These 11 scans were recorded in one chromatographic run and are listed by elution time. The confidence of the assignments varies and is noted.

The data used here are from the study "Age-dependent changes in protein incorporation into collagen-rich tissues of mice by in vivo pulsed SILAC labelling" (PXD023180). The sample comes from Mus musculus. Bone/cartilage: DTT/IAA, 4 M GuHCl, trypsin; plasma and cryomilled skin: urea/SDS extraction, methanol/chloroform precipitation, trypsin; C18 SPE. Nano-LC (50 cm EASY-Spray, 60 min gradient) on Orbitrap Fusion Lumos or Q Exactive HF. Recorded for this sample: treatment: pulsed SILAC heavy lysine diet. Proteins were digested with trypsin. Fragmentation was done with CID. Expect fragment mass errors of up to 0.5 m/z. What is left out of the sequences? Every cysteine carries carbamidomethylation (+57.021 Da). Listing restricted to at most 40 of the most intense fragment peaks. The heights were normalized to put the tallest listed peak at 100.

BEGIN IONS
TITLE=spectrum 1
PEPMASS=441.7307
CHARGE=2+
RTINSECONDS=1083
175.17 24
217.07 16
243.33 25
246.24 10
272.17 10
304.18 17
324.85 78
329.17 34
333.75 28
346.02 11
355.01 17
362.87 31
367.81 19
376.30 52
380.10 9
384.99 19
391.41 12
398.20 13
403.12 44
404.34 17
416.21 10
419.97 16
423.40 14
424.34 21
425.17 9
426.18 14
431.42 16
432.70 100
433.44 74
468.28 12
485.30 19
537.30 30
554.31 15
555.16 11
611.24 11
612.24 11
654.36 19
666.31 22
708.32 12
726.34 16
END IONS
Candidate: GGPGERGPR
Estimated probability: 98%
Modifications: none | Elemental formula: C35H59N15O12 | Bonds covered: 5 of 8 | Protein: Collagen alpha-1(VI) chain (Col6a1, Q04857) | Position in protein: 424-432
Fragment matches:
175.17	y1
272.17	y2
329.17	y3
485.30	y4
243.33	y4++
384.99	y7++
398.20	b5
554.31	b6
611.24	b7
708.32	b8
468.28	y4-NH3
654.36	y6-NH3
380.10	b5-H2O
537.30	b6-NH3
432.70	parent-H2O++

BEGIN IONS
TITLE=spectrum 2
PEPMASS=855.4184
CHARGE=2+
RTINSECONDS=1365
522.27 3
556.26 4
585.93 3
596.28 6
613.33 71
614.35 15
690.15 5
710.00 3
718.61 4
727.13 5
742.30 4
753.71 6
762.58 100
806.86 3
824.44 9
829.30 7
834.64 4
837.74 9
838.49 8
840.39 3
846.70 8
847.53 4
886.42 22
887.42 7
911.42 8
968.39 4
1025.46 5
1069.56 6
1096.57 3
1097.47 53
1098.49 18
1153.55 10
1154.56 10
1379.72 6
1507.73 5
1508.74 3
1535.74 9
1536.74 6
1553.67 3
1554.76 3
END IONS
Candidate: GEAGPQGARGSEGPQGVR
Estimated probability: 99%
Modifications: none | Elemental formula: C68H112N26O26 | Bonds covered: 9 of 17 | Protein: Collagen alpha-1(I) chain (Col1a1, P11087) | Position in protein: 342-359
Fragment matches:
556.26	y5
613.33	y6
742.30	y7
829.30	y8
886.42	y9
585.93	y12++
762.58	y16++
824.44	b9
968.39	b11
1097.47	b12
1154.56	b13
1379.72	b15
1535.74	b17
596.28	y6-NH3
1025.46	y10-NH3
1096.57	y11-NH3
1153.55	y12-NH3
522.27	b6-H2O
1069.56	a12
1507.73	a17
846.70	parent-H2O++
614.35	y6 M+1
887.42	y9 M+1
1098.49	b12 M+1
1536.74	b17 M+1

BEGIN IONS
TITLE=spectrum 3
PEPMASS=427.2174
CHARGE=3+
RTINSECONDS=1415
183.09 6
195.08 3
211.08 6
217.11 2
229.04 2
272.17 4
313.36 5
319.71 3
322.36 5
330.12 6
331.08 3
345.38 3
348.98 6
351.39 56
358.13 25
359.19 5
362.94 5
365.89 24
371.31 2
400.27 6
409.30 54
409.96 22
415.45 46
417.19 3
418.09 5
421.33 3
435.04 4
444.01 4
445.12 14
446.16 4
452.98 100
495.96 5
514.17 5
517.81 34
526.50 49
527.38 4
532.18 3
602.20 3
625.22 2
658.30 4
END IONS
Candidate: EVFSSSSRQPR
Estimated probability: 98%
Modifications: none | Elemental formula: C53H86N18O19 | Bonds covered: 7 of 10
Fragment matches:
272.17	y2
400.27	y3
322.36	y5++
365.89	y6++
409.30	y7++
452.98	y8++
526.50	y9++
351.39	y9+++
229.04	b2
211.08	b2-H2O
358.13	b3-H2O
445.12	b4-H2O
359.19	b3-H2O M+1
446.16	b4-H2O M+1

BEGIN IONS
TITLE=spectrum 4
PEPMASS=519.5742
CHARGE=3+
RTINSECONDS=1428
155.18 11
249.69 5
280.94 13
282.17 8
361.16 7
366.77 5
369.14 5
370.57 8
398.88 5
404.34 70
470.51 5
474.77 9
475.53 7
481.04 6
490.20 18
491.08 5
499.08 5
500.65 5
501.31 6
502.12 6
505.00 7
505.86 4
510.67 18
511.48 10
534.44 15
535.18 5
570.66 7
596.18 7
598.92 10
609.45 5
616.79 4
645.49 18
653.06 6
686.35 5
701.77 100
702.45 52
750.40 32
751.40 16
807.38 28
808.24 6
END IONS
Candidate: CISEIFGTMLDDR
Estimated probability: 45%
Other candidates: SNSSEASSGDFLDLK - 5%
Fragment matches (first sequence):
534.44	y9++
598.92	y10++
361.16	b3
490.20	b4
501.31	y4-NH3
404.34	y7++ or b7++
750.40	y6 or b6
807.38	y7 or b7
491.08	b4 M+1

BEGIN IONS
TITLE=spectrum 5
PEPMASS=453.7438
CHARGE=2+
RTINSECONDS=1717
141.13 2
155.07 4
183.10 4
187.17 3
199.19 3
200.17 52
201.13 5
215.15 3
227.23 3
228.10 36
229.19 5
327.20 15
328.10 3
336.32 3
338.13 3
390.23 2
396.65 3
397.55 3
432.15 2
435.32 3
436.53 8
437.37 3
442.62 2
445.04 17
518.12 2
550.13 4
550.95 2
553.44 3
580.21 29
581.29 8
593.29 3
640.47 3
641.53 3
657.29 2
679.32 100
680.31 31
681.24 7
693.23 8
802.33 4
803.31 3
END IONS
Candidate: NIVQNYR
Estimated probability: 60%
Fragment matches:
338.13	y2
580.21	y4
679.32	y5
228.10	b2
327.20	b3
200.17	a2
445.04	parent-H2O++
581.29	y4 M+1
680.31	y5 M+1

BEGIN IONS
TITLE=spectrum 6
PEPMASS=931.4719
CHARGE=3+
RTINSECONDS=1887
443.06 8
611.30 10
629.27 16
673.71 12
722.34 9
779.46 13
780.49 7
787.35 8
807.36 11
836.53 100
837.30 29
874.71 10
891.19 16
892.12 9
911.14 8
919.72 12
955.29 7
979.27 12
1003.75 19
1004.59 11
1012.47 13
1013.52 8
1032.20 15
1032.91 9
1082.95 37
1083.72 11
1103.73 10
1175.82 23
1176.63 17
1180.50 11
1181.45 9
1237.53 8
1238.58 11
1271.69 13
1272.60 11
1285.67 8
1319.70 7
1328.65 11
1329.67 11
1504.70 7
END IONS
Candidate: NGDRGETGPAGPAGPIGPAGARGPAGPQGPR
Estimated probability: 90%
Modifications: none | Elemental formula: C116H186N42O39 | Bonds covered: 14 of 30 | Protein: Collagen alpha-1(I) chain (Col1a1, P11087) | Position in protein: 1052-1082
Fragment matches:
611.30	y6
779.46	y8
836.53	y9
673.71	y15++
807.36	y18++
891.19	y20++
919.72	y21++
1003.75	y23++
1032.20	y24++
1082.95	y25++
1175.82	y27++
874.71	y29+++
629.27	b6
787.35	b8
1012.47	b11
1180.50	b13
1237.53	b14
1504.70	b17
979.27	b22++
1271.69	y14-NH3
780.49	y8 M+1
1013.52	b11 M+1
1181.45	b13 M+1
1272.60	y14-NH3 M+1

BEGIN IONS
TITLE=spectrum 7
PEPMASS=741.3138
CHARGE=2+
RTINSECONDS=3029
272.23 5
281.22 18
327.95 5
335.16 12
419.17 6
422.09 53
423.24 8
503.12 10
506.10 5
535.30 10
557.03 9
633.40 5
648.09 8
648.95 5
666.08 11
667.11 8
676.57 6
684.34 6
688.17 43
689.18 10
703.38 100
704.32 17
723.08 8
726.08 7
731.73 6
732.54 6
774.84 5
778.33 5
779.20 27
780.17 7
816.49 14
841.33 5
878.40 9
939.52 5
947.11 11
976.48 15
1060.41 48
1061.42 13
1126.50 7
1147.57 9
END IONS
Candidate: (ac)-SCESCLPALSCR
Estimated probability: 99%
Modifications: acetylation on the N-terminus | Elemental formula: C57H96N18O22S3 | Bonds covered: 7 of 11 | Protein: Keratin, type I cuticular Ha4 (Krt34, Q9D646) | Position in protein: 2-13
Fragment matches:
335.16	y2
422.09	y3
535.30	y4
703.38	y6
816.49	y7
976.48	y8
419.17	b3
506.10	b4
666.08	b5
779.20	b6
1060.41	b9
1147.57	b10
648.09	b5-H2O
423.24	y3 M+1
704.32	y6 M+1
780.17	b6 M+1
1061.42	b9 M+1

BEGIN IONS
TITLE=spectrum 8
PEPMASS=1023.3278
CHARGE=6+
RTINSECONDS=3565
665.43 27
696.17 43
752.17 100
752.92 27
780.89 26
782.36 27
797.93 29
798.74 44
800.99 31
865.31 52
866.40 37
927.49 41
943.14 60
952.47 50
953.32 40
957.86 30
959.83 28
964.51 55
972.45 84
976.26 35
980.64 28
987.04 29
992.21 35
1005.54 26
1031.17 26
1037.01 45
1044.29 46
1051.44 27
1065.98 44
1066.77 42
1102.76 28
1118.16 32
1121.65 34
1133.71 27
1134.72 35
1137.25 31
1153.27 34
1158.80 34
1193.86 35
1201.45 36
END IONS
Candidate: no reliable match

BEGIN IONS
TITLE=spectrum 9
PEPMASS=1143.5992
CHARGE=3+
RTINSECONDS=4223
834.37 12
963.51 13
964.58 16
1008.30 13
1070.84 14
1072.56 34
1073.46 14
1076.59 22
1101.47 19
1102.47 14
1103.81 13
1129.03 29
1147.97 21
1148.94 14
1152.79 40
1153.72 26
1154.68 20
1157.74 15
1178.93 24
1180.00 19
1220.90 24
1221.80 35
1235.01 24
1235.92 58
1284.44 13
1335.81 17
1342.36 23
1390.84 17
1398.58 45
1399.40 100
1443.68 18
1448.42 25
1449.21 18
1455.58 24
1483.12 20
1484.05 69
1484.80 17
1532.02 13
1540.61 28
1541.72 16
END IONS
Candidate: SDFNGLNNVLVIELGGNPLKNSGIENGAFQGLK
Estimated probability: 90%
Modifications: none | Elemental formula: C151H242N42O49 | Bonds covered: 8 of 32 | Protein: Decorin (Dcn, P28654) | Position in protein: 163-195
Fragment matches:
834.37	y8
963.51	y9
1076.59	y10
1129.03	y22++
1235.01	y24++
1284.44	y25++
1398.58	y27++
1540.61	y30++

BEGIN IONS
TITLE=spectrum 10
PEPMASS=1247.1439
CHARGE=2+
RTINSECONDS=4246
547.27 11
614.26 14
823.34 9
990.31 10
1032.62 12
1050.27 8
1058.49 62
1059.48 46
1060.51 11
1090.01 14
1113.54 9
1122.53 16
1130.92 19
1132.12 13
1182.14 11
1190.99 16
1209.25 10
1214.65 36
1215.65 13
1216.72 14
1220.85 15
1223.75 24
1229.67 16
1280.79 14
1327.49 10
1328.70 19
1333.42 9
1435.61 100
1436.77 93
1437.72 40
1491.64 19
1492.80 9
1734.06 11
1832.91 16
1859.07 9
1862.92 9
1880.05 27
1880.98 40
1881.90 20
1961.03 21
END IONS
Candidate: NASLDLPYEYLRPSLVENSVTI
Estimated probability: 90%
Modifications: none | Elemental formula: C112H177N27O37 | Bonds covered: 5 of 21 | Protein: Polyunsaturated fatty acid (12S)/(13S)-lipoxygenase, epidermal-type (Alox12e, P55249) | Position in protein: 641-662
Fragment matches:
1058.49	y10
1214.65	y11
1327.49	y12
1880.05	y16
614.26	b6
1435.61	b12
1961.03	b17
1862.92	y16-NH3
1059.48	y10 M+1
1215.65	y11 M+1
1436.77	b12 M+1

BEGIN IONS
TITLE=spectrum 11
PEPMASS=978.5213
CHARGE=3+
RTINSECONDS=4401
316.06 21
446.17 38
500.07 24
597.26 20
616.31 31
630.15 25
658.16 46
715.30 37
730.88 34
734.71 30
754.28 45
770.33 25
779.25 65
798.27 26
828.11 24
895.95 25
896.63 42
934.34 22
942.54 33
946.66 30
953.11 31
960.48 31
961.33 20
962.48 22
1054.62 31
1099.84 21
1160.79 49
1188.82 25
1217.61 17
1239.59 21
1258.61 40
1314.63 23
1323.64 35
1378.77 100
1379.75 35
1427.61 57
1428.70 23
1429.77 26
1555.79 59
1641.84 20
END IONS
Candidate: TLTPDSTVTDILGLQPSTSYQVAVSALR
Estimated probability: 90%
Modifications: none | Elemental formula: C128H213N33O45 | Bonds covered: 9 of 27 | Protein: Collagen alpha-1(VII) chain (Col7a1, Q63870) | Position in protein: 643-670
Fragment matches:
446.17	y4
616.31	y6
715.30	y7
1378.77	y13
754.28	y14++
895.95	y17++
316.06	b3
1314.63	b13
1427.61	b14
1555.79	b15
1323.64	b26++
597.26	b6-H2O
798.27	b8-NH3
1239.59	b12-H2O
500.07	a5
1379.75	y13 M+1
1428.70	b14 M+1